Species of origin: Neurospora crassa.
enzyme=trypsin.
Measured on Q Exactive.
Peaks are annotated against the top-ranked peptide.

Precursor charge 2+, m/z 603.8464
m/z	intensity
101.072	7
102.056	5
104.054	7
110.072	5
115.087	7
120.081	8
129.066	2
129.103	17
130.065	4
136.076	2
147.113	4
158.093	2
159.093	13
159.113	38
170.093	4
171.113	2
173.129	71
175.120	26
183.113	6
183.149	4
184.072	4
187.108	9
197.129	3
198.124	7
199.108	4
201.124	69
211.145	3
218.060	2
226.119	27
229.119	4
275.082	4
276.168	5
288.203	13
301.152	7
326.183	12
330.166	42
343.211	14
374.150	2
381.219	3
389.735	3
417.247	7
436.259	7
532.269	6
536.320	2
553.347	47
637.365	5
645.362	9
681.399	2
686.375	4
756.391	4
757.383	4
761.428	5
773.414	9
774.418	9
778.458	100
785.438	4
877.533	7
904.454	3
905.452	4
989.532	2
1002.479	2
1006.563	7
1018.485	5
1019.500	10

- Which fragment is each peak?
    175.120 y1 +R
  343.211 y3 +PA
  553.347 y5 +PI
  681.399 y6 +Q
  778.458 y7 +P
  389.735 y7(2+)
  877.533 y8 +V
  1006.563 y9 +E
  201.124 b2 +SL
  330.166 b3 +E
  158.093 y1-NH3
  326.183 y3-NH3
  536.320 y5-NH3
  761.428 y7-NH3
  381.219 y7-NH3(2+)
  989.532 y9-NH3
  183.113 b2-H2O
  173.129 a2
  183.149 internal PI-CO
  197.129 internal VP
  198.124 internal PQ-CO
  211.145 internal PI
  226.119 internal PQ
  229.119 internal EV
  436.259 internal PQPI
  101.072 imm. Q
  102.056 imm. E

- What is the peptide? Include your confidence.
  - SLEVPQPIPAR 99%